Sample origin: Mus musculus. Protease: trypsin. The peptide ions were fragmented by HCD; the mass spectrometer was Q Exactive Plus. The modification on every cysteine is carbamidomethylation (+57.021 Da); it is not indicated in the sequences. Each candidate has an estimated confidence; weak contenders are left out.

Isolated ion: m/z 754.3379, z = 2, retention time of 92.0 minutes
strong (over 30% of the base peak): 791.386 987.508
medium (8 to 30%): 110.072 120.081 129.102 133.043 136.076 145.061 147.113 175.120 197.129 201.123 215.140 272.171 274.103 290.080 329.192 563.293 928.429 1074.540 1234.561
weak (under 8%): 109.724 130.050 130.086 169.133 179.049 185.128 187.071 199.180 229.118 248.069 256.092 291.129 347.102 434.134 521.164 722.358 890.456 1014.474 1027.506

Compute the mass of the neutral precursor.
1506.661 Da, from (m/z − 1.00728) × 2.

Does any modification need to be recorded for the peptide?
No, nothing to report.

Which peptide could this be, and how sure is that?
{"SGECSPVPMGSFPR": "near certain, 99%"}

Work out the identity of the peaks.
120.081 immonium F | 133.043 immonium C(cam) | 145.061 b2 | 169.133 int. PV-CO | 175.120 y1 | 187.071 int. GE | 197.129 int. PV | 248.069 int. CS | 256.092 b3-H2O | 272.171 y2 | 274.103 b3 | 290.080 int. EC | 347.102 int. GEC | 434.134 b4 | 521.164 b5 | 563.293 y5 | 791.386 y7 | 890.456 y8 | 987.508 y9 | 1074.540 y10 | 1234.561 y11

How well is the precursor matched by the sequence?
Calculated m/z 754.3370 implies an error of +1.1 ppm.

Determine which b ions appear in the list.
b2, b3, b4 and b5.